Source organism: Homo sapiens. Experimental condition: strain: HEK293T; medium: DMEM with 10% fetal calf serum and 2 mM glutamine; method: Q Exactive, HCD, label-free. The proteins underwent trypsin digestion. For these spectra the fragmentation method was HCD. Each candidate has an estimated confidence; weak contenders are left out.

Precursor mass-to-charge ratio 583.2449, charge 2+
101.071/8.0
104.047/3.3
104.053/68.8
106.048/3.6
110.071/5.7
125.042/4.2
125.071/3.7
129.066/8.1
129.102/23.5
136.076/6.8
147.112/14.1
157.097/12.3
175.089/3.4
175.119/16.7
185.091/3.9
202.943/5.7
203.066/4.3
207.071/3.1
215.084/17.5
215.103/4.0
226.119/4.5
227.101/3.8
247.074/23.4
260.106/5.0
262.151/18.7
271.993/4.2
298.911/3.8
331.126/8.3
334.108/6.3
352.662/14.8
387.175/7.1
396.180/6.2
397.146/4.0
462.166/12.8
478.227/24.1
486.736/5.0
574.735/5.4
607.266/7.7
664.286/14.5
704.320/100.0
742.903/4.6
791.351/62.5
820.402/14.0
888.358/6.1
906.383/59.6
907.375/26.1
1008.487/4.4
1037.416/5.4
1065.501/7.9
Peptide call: GAMDSPESESR, 0.99
Modifications: none
Formula: C44H72N14O21S
Mass error: +3.0 ppm
Explained intensity: 70%
Organism: Homo sapiens
Observed mass: 1164.475 Da
Interpreted peaks:
- y6, 704.320
- immonium M, 104.053
- y7, 791.351
- y8, 906.383
- y4, 478.227
- int(MD), 247.074
- y2, 262.151
- y1, 175.119
- y6(2+), 352.662
- b5, 462.166
- int(SP-CO), 157.097
- b2, 129.066
- a2, 101.071
- y5, 607.266
- y7-H2O(2+), 387.175
- int(MDS), 334.108
- y7(2+), 396.180
- y9, 1037.416
- parent-NH3(2+), 574.735
- b3, 260.106
- int(DS), 203.066
- int(SP), 185.091
- int(PE), 227.101